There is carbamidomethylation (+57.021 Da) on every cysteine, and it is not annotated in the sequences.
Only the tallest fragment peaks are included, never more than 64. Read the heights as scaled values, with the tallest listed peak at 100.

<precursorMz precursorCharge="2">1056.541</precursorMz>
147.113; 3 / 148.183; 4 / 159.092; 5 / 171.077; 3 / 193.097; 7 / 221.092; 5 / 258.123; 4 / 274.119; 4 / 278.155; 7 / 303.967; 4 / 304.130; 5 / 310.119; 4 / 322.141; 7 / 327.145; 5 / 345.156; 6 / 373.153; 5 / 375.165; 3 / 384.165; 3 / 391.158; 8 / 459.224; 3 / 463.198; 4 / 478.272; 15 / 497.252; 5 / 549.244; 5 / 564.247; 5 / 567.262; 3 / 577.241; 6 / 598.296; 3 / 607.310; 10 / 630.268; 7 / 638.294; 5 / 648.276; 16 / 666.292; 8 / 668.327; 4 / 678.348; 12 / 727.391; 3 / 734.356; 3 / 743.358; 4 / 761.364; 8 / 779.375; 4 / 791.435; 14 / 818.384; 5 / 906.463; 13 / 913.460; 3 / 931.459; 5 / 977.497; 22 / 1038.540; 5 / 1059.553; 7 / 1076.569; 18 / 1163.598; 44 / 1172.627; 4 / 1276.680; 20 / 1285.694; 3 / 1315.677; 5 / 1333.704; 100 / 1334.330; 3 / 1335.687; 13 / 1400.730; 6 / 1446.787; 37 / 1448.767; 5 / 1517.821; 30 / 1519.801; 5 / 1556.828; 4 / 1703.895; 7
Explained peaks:
- y1 +K, 147.113
- y2 +M, 278.155
- y4 +SI, 478.272
- y5 +E, 607.310
- y6 +A, 678.348
- y7 +L, 791.435
- y8 +D, 906.463
- y9 +A, 977.497
- y10 +V, 1076.569
- y11 +S, 1163.598
- y12 +L, 1276.680
- y13 +G, 1333.704
- y14 +I, 1446.787
- y15 +A, 1517.821
- y16 +W, 1703.895
- b2 +GY, 221.092
- b3 +T, 322.141
- b6 +SWA, 666.292
- b7 +I, 779.375
- y10-17, 1059.553
- y13-18, 1315.677
- b3-18, 304.130
- b4-18, 391.158
- b5-18, 577.241
- b6-18, 648.276
- b7-18, 761.364
- b8-18, 818.384
- b9-18, 931.459
- a2, 193.097
- a6, 638.294
- internal-WA, 258.123
- internal-SW, 274.119
- internal-SWA-18, 327.145
- internal-SWA, 345.156
- internal-TSW, 375.165
- W immonium, 159.092
Peptide: GYTSWAIGLSVADLAESIMK
Assignment confidence: 0.99
Modified residues: none; Elemental formula: C95H150N22O30S; Calculated monoisotopic mass: 2111.0609 Da; Share of listed intensity explained: 80%; From protein: L-lactate dehydrogenase A chain (Ldha, P06151); Neutral mass: 2111.067 Da

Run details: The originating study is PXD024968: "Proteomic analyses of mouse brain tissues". The sample under study is from Mus musculus. Proteins were digested with trypsin. MS2 spectra: HCD, acquired on Q Exactive HF.